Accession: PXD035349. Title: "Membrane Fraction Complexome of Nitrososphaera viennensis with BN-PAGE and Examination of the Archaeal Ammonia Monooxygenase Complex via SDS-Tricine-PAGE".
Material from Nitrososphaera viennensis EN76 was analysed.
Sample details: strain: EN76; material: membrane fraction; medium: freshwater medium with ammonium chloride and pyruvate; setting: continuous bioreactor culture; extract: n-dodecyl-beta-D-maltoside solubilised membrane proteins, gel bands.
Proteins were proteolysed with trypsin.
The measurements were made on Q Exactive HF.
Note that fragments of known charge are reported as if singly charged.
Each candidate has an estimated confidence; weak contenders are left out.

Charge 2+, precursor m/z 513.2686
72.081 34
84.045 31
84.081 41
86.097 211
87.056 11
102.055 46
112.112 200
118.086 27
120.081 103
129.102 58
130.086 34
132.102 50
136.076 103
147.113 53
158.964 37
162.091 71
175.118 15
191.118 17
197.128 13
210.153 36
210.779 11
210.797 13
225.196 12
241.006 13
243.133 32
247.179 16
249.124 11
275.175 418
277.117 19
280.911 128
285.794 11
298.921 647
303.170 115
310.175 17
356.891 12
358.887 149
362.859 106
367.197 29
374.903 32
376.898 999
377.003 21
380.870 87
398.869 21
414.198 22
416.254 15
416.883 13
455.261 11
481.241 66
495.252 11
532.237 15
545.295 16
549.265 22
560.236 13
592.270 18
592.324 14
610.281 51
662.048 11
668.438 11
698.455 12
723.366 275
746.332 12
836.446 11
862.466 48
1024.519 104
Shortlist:
#1 (+26)-YLLENGYK, probable
Theoretical neutral mass: 1024.5229 Da
From protein: ABC uptake transporter, substrate-binding protein (NVIE_024150, A0A060HND3)
Protein's organism: Nitrososphaera viennensis
Peak assignments: 147.113 is y1 | 310.175 is y2 | 367.197 is y3 | 481.241 is y4 | 610.281 is y5 | 723.366 is y6 | 836.446 is y7 | 303.170 is b2 | 416.254 is b3 | 545.295 is b4 | 129.102 is y1-18 | 130.086 is y1-17 | 592.270 is y5-18 | 162.091 is a1 | 275.175 is a2 | 414.198 is internal LENG | 84.045 is E-18 immonium | 84.081 is K-17 immonium | 86.097 is L/I immonium | 87.056 is N immonium | 102.055 is E immonium | 136.076 is Y immonium